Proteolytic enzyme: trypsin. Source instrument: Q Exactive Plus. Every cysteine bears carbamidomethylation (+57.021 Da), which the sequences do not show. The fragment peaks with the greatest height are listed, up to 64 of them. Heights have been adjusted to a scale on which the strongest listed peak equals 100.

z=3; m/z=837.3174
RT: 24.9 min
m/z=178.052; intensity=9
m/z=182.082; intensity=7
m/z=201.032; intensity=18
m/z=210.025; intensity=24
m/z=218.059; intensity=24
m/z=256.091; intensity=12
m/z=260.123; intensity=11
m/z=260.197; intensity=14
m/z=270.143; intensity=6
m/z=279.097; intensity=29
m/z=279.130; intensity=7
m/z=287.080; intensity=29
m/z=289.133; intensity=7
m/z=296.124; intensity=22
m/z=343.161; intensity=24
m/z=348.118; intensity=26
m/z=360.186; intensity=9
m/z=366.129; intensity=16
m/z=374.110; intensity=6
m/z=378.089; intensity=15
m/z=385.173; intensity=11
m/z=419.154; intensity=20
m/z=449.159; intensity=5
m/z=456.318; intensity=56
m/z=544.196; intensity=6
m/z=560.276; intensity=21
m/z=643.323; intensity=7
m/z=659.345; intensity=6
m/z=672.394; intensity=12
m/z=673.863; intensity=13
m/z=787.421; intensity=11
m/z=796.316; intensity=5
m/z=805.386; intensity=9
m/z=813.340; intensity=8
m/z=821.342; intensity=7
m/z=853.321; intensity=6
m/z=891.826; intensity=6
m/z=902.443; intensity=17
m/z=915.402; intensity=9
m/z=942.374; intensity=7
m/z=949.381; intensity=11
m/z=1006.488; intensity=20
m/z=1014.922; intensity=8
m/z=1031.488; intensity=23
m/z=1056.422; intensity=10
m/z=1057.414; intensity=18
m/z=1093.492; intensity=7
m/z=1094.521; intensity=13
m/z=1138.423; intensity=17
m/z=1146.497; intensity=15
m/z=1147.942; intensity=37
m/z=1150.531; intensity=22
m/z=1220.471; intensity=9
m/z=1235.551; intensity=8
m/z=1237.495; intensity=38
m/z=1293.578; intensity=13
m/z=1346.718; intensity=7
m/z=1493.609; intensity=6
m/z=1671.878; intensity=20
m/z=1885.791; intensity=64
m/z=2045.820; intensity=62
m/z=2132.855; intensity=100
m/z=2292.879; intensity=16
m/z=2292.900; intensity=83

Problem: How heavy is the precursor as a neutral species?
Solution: A neutral mass of 2508.930 Da follows from (m/z − 1.00728) × 3.

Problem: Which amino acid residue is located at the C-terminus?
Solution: K = lysine.

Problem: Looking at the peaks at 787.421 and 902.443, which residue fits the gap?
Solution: The spacing of 115.022 matches aspartate (D), whose residue mass is 115.027.

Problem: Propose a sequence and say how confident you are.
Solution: GCCSCGSCCKFDEDDSEPVLK (prob. 99%)

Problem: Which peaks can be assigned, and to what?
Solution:
* 218.059 = b2
* 260.197 = y2
* 378.089 = b3
* 449.159 = CCK internal
* 456.318 = y4
* 672.394 = y6
* 787.421 = y7
* 902.443 = y8
* 1031.488 = y9
* 1138.423 = y19-NH3 2+
* 1293.578 = y11
* 1885.791 = y16
* 2045.820 = y17
* 2132.855 = y18
* 2292.879 = y19

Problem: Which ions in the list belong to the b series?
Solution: b2 and b3.

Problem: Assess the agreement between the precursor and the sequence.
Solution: The theoretical value, m/z 837.3181, yields a relative error of -0.8 ppm.